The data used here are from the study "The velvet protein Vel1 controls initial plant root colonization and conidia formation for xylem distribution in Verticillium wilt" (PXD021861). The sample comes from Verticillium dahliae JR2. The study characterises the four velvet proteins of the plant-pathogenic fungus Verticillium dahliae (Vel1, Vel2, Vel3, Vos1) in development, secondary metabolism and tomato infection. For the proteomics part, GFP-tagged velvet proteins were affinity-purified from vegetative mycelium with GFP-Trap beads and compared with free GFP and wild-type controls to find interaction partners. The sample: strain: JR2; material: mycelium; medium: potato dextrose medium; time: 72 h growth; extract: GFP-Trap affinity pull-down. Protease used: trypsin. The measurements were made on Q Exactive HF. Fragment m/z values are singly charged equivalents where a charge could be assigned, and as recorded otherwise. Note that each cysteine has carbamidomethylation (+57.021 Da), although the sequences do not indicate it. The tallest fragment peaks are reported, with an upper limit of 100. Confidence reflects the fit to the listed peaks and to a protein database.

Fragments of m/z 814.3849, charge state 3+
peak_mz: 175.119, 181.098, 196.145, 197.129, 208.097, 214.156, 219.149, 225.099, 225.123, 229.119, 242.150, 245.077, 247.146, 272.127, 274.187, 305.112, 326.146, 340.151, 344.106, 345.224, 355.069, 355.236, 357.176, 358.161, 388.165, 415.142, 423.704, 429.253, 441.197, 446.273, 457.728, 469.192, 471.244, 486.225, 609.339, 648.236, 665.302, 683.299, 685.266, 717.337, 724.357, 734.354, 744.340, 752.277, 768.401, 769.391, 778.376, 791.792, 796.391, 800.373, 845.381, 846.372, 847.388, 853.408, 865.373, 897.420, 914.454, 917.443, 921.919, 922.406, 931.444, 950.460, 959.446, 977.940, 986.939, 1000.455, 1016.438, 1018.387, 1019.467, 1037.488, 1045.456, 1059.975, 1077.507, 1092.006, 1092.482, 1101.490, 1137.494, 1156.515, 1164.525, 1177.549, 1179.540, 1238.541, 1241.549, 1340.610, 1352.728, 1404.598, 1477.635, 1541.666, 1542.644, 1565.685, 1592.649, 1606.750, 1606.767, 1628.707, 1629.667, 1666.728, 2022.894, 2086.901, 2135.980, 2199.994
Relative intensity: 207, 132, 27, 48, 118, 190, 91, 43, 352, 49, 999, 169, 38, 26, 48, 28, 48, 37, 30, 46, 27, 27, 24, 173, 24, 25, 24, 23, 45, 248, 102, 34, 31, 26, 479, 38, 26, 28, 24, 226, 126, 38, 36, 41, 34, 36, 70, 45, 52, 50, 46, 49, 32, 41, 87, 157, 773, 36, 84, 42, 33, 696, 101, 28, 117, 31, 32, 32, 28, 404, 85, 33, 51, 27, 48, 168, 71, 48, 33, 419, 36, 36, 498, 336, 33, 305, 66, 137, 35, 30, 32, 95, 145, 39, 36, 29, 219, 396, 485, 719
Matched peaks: 175.12 -> y1 | 274.19 -> y2 | 345.22 -> y3 | 446.27 -> y4 | 609.34 -> y5 | 724.36 -> y6 | 853.41 -> y7 | 950.46 -> y8 | 1037.49 -> y9 | 1241.55 -> y11 | 1404.60 -> y12 | 1541.67 -> y13 | 1628.71 -> y14 | 865.37 -> y15++ | 921.92 -> y16++ | 2086.90 -> y18 | 2199.99 -> y19 | 1164.53 -> y20++ | 242.15 -> b2 | 355.24 -> b3 | 429.25 -> y4-NH3 | 1019.47 -> y9-H2O | 1177.55 -> y11-CH4SO | 1340.61 -> y12-CH4SO | 977.94 -> y17-NH3++ | 2022.89 -> y18-CH4SO | 2135.98 -> y19-CH4SO | 225.12 -> b2-NH3 | 214.16 -> a2 | 225.10 -> internal-SH | 229.12 -> internal-ID | 245.08 -> internal-DE | 326.15 -> internal-TSH | 340.15 -> internal-IDE-H2O | 357.18 -> internal-QID | 358.16 -> internal-IDE | 471.24 -> internal-IDEL
Top hit: IQIDELTSHYGM[Oxidation]SPEDYTAVR
Certainty: 99%
Next best: none in contention
Mods: oxidation on M12 | Intensity explained: 66% | Bonds covered: 18 of 20 | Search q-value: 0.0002 | Observed mass: 2440.133 Da